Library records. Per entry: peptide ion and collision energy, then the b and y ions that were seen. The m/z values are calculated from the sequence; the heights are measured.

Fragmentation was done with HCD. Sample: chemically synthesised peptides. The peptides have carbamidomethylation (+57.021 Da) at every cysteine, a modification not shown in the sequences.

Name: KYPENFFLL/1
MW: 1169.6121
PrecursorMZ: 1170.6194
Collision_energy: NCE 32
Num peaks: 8
292.17 18 b2
518.26 16 b4
632.30 16 b5
779.37 26 b6
879.46 100 y7
926.44 39 b7
1039.52 41 b8
1042.52 23 y8

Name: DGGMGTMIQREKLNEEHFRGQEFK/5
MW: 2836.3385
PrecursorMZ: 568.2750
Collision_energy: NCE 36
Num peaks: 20
147.11 100 y1
173.06 70 b2
230.08 74 b3
294.18 59 y2
423.22 3 y3
456.24 3 y7++
524.77 19 y8++
589.29 12 y9++
608.30 7 y5
649.67 5 y15+++
653.81 11 y10++
692.35 32 y16+++
710.83 18 y11++
730.05 57 y17+++
767.38 13 y12++
773.73 42 y18+++
807.41 11 y19+++
826.42 58 y20+++
831.42 5 y13++
1048.53 5 y8

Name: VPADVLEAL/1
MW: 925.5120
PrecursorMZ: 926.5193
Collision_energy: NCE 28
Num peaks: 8
197.13 7 b2
332.18 3 y3
383.19 100 b4
482.26 82 b5
595.34 63 b6
724.39 83 b7
795.42 57 b8
827.45 18 y8

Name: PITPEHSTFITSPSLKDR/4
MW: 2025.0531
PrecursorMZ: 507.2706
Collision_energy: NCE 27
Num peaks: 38
175.12 13 y1
211.14 30 b2
266.17 2 y4++
290.15 3 y2
312.19 18 b3
338.18 24 b6++
358.21 56 y6++
381.69 15 b7++
401.72 19 y7++
418.24 19 y3
432.22 12 b8++
451.25 3 y12+++
452.25 15 y8++
496.93 10 y13+++
505.75 13 b9++
508.79 16 y9++
531.32 11 y4
538.29 9 b5
539.95 3 y14+++
562.29 6 b10++
572.30 50 y15+++
582.32 17 y10++
605.98 100 y16+++
612.82 3 b11++
618.36 22 y5
632.85 19 y11++
643.67 8 y17+++
675.35 8 b6
676.36 33 y12++
704.86 8 b13++
715.41 52 y6
744.89 8 y13++
802.44 19 y7
809.42 2 y14++
857.94 12 y15++
903.49 21 y8
1010.49 2 b9
1016.57 2 y9

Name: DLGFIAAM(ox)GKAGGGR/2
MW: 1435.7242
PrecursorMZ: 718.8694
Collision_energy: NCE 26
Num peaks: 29
175.12 2 y1
229.12 12 b2
232.14 2 y2
286.14 40 b3
289.16 2 y3
346.18 18 y4
410.71 3 y9++
417.22 22 y5
433.21 67 b4
446.23 18 y10++
502.77 34 y11++
545.32 5 y6
546.28 20 b11++
546.29 20 b5
576.30 24 y12++
602.34 28 y7
604.81 62 y13++
617.33 15 b6
661.36 34 y14++
688.37 13 b7
749.37 26 y8
820.41 51 y9
835.40 4 b8
891.45 100 y10
1004.53 38 y11
1020.52 2 b10
1091.56 8 b11
1151.60 5 y12
1208.62 8 y13

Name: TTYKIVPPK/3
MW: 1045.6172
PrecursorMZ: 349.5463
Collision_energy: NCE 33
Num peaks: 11
147.11 23 y1
171.11 5 y3++
203.10 7 b2
244.17 73 y2
341.22 100 y3
366.17 1 b3
440.29 7 y4
494.26 3 b4
553.37 4 y5
607.34 9 b5
681.47 4 y6

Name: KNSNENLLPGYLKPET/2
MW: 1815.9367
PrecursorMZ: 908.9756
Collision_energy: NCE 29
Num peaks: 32
120.07 1 y1
243.15 4 b2
249.11 5 y2
330.18 2 b3
346.16 100 y3
444.22 2 b4
457.24 2 b8++
474.26 27 y4
534.28 1 b10++
573.26 6 b5
587.34 4 y5
615.81 1 b11++
687.31 6 b6
750.40 1 y6
784.93 6 b14++
800.39 16 b7
807.42 3 y7
849.45 6 b15++
904.48 52 y8
913.47 74 b8
1010.53 2 b9
1017.56 11 y9
1067.55 6 b10
1130.65 3 y10
1230.61 18 b11
1244.69 4 y11
1343.70 26 b12
1373.73 2 y12
1471.79 23 b13
1487.77 1 y13
1574.81 4 y14
1688.85 2 y15

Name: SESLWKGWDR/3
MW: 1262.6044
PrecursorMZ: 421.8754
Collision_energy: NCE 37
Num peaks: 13
175.12 47 y1
217.08 24 b2
290.15 9 y2
304.11 3 b3
331.17 5 y5++
424.21 5 y6++
476.23 8 y3
480.76 1 y7++
524.27 1 y8++
533.25 100 y4
661.34 54 y5
847.42 30 y6
960.51 1 y7

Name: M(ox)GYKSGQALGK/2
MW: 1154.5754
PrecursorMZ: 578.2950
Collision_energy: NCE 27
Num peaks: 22
147.11 25 y1
204.13 100 y2
205.06 22 b2
317.22 33 y3
368.13 42 b3
384.67 2 b7++
388.26 16 y4
394.73 5 y8++
420.19 13 b8++
476.27 10 y9++
496.22 9 b4
504.78 10 y10++
573.34 19 y6
583.25 6 b5
660.37 62 y7
768.33 11 b7
788.46 44 y8
839.37 34 b8
951.53 10 y9
952.46 45 b9
1008.55 9 y10
1009.48 17 b10